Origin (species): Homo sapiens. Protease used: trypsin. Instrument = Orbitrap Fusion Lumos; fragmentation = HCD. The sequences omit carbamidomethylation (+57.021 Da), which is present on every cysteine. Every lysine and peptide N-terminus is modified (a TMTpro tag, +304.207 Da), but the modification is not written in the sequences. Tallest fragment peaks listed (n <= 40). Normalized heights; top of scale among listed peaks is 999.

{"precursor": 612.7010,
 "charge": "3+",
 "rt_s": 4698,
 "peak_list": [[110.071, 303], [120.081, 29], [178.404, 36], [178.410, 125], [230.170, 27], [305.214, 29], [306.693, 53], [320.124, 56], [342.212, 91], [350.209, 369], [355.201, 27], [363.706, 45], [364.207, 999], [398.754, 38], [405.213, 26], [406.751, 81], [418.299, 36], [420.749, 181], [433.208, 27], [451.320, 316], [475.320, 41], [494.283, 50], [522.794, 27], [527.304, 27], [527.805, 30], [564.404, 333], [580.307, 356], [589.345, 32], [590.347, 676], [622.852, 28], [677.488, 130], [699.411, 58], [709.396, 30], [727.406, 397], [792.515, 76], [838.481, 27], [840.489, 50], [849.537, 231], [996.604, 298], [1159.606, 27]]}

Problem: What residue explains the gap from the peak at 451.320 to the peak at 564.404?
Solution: It works out to 113.084, which fits leucine or isoleucine (L/I) (residue mass 113.084).

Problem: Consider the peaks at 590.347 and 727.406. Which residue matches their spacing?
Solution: The observed gap, 137.059, agrees with the residue mass of histidine (H), 137.059.

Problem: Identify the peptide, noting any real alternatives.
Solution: IGDHIFGDILK
Confidence in the match: 99%
Alternative assignments: none

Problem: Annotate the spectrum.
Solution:
- y1, 451.320
- y2, 564.404
- y3, 677.488
- y4, 792.515
- y5, 849.537
- y6, 996.604
- b1, 418.299
- b2, 475.320
- b3, 590.347
- b4, 727.406
- b4^2+, 364.207
- b5, 840.489
- b5^2+, 420.749
- b6^2+, 494.283
- b7^2+, 522.794
- b8, 1159.606
- b8^2+, 580.307
- b4-18, 709.396
- b4-18^2+, 355.201
- a4, 699.411
- FGD internal, 320.124
- IFGD internal, 433.208
- immonium H, 110.071
- immonium F, 120.081
- intact tag, 305.214

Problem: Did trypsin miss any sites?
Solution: Missed cleavages: none.

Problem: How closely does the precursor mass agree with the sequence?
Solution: That is an error of +0.5 ppm, since the calculated m/z is 612.7007.

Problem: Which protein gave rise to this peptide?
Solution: 5'-nucleotidase domain-containing protein 4 (NT5DC4, Q86YG4), residues 315 to 325 (shared; other genes: 1).

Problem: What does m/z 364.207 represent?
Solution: The ion b4^2+ gives the peak at m/z 364.207; it corresponds to the first 4 residues (IGDH), charge 2+.